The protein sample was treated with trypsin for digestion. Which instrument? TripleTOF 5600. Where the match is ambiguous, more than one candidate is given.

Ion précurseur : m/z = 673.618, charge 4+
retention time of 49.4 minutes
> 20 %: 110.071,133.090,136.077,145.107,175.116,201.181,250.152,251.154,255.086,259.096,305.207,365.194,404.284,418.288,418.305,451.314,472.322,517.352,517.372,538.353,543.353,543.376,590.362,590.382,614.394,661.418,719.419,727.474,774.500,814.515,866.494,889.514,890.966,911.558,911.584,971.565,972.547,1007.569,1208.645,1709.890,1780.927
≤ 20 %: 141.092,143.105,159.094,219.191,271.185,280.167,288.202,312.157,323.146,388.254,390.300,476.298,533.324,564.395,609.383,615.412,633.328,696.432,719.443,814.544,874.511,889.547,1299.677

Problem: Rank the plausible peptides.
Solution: (+304.21)-IVSDFVNEHIHNAPSLAAALIR
Assignment confidence: 0.99

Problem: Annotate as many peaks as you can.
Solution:
175.116  y1
288.202  y2
472.322  y4
543.353  y5
614.394  y6
727.474  y7
814.515  y8
911.558  y9
418.305  b1
517.372  b2
719.419  b4
866.494  b5
1208.645  b8
1709.890  b12
1780.927  b13
890.966  b13^2+
390.300  a1
323.146  int(HNA)
365.194  int(IHN)
110.071  H immonium

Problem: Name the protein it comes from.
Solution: Peroxidase (Ahy_B08g093731, A0A444Y6R0), residues 42 to 63 (not unique: other genes encoding it, 1).

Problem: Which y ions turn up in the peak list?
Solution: y1, y2, y4, y5, y6, y7, y8 and y9.

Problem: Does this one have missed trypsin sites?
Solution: Zero.